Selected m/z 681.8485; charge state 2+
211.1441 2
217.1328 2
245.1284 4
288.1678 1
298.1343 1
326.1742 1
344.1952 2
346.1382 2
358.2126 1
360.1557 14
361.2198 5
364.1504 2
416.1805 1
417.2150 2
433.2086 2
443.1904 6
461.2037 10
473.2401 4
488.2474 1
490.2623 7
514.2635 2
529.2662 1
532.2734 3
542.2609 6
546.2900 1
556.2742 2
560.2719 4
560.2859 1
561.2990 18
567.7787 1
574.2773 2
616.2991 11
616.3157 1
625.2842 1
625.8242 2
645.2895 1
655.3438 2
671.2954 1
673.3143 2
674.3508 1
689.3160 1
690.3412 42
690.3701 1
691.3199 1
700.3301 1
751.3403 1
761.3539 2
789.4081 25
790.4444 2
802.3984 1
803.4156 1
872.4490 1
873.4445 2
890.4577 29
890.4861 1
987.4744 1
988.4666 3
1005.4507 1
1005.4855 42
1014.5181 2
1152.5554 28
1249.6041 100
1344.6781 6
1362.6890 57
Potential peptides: {"IPFDTVEAESVR": 0.99}
Elemental formula: C60H95N15O21
Calculated monoisotopic mass: 1361.6827 Da
Precursor error: -0.2 ppm
Intensity explained: 87%
Taxon: Schizosaccharomyces pombe
Measured neutral mass: 1361.682 Da
Fragment annotation: 211.1441: b2, 217.1328: internal PF-CO, 245.1284: internal PF, 344.1952: y3-NH3, 346.1382: internal FDT-H2O, 358.2126: b3, 360.1557: internal PFD, 361.2198: y3, 364.1504: internal FDT, 461.2037: internal PFDT, 473.2401: b4, 490.2623: y4, 556.2742: b5-H2O, 560.2719: internal PFDTV, 561.2990: y5, 567.7787: y10-H2O++, 616.2991: y11-H2O++, 655.3438: b6-H2O, 673.3143: y6-NH3, 689.3160: internal PFDTVE, 690.3412: y6, 789.4081: y7, 802.3984: b7, 872.4490: y8-H2O, 890.4577: y8, 987.4744: y9-H2O, 988.4666: y9-NH3, 1005.4855: y9, 1152.5554: y10, 1249.6041: y11, 1362.6890: parent

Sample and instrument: Organism: Schizosaccharomyces pombe 927. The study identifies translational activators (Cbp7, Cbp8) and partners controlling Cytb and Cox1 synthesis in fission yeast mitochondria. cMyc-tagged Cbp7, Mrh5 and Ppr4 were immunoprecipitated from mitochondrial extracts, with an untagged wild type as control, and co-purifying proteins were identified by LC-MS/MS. Anti-cMyc immunoprecipitation from mitochondria (Mg2+), short SDS-PAGE migration, Coomassie staining, in-gel trypsin digestion; nanoElute C18 Aurora column 100 min gradient, timsTOF Pro PASEF DDA, m/z 100-1700. The sample: material: mitochondria; extract: anti-cMyc immunoprecipitate. Digest: trypsin. Spectra were acquired on timsTOF Pro.